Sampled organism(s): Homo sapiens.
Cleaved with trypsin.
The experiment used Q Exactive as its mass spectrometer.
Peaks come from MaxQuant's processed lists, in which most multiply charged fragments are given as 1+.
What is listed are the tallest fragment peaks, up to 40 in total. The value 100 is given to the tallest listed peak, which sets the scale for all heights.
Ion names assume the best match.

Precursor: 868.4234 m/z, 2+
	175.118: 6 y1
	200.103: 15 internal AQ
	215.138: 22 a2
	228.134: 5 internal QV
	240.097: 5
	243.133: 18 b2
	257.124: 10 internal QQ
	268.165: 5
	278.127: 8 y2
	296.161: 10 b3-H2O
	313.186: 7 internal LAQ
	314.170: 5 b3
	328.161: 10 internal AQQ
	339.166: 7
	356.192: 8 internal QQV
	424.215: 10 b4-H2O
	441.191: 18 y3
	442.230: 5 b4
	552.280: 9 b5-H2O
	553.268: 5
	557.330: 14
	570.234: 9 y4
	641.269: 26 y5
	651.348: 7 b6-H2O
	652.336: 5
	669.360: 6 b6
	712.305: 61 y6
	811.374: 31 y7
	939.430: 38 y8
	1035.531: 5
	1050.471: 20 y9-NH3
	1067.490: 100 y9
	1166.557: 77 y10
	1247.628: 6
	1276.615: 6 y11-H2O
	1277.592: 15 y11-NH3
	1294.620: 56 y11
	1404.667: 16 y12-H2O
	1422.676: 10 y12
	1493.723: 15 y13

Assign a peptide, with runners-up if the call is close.
ELAQQVQQVAAEYCR - confident

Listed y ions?
y1, y2, y3, y4, y5, y6, y7, y8, y9, y10, y11, y12 and y13.

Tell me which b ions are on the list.
b2, b3, b4 and b6.

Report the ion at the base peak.
What appears at m/z 1067.490 is y9, namely the last 9 residues (QQVAAEYCR), charge 1+.